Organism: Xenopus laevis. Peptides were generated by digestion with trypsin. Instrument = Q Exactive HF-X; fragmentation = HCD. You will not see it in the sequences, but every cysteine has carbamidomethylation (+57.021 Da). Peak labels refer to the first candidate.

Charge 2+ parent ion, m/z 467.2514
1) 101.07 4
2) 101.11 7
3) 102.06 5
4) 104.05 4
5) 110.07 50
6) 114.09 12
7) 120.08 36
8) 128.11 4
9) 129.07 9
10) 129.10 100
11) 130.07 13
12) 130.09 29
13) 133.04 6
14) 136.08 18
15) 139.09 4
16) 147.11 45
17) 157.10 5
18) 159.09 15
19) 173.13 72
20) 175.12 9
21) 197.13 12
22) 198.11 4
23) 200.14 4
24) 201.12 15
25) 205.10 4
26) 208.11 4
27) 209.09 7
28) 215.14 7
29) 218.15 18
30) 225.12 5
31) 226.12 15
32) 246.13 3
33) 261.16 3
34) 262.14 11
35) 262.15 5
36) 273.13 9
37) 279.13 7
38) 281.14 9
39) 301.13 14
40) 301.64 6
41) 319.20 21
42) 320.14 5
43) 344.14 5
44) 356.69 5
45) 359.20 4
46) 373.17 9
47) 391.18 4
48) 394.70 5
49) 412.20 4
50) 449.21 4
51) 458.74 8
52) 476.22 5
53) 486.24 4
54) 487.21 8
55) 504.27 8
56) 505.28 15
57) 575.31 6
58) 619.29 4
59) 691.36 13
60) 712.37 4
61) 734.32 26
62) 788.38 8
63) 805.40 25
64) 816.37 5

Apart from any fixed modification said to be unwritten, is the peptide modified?
No, there is none to report.

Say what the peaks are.
129.10: y1-18; 147.11: y1; 130.09: y1-17; 805.40: y6; 319.20: y3; 218.15: y2; 226.12: b2-17; 505.28: y4; 201.12: y2-17; 159.09: imm(W); 691.36: y5; 458.74: precursor-17^2+; 487.21: internal NWW; 788.38: y6-17; 101.11: a1; 200.14: y2-18; 412.20: b3-17

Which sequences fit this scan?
{"KNWWTAK": "99%"}

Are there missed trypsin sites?
1 missed, following K1.